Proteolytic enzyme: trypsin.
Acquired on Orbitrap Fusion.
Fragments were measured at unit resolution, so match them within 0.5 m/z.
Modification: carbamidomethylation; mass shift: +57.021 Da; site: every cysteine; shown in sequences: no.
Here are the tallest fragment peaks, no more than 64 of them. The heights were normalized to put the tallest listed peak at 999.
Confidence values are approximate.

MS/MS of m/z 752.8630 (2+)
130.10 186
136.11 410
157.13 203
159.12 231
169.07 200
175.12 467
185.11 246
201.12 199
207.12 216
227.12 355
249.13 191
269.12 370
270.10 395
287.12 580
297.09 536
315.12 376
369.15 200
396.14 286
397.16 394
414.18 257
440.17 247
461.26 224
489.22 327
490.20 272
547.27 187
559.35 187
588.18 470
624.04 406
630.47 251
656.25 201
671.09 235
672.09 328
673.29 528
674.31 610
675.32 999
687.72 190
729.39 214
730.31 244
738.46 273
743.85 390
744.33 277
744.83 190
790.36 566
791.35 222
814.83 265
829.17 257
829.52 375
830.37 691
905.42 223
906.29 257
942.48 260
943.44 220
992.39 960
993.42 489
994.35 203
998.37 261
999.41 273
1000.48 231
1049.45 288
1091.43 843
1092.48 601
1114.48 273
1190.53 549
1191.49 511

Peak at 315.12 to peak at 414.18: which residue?
The gap comes to 99.06. The residue that fits is valine (V), residue mass 99.07.

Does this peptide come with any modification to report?
No.

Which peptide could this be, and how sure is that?
QWVVSDDSWQVR
Match confidence: 99%

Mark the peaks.
175.12 y_1; 588.18 y_4; 675.32 y_5; 790.36 y_6; 905.42 y_7; 992.39 y_8; 1091.43 y_9; 1190.53 y_10; 315.12 b_2; 414.18 b_3; 830.37 b_7; 157.13 y_1-H2O; 297.09 b_2-H2O; 396.14 b_3-H2O; 397.16 b_3-NH3; 287.12 a_2; 743.85 precursor-H2O++; 159.12 W immonium; 791.35 y_6 iso1; 993.42 y_8 iso1; 1092.48 y_9 iso1; 1191.49 y_10 iso1

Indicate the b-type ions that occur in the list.
b2, b3 and b7.

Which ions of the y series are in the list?
y1, y4, y5, y6, y7, y8, y9 and y10.

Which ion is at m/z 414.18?
mz=414.18; ion=b_3; description=the first 3 residues (QWV), charge 1+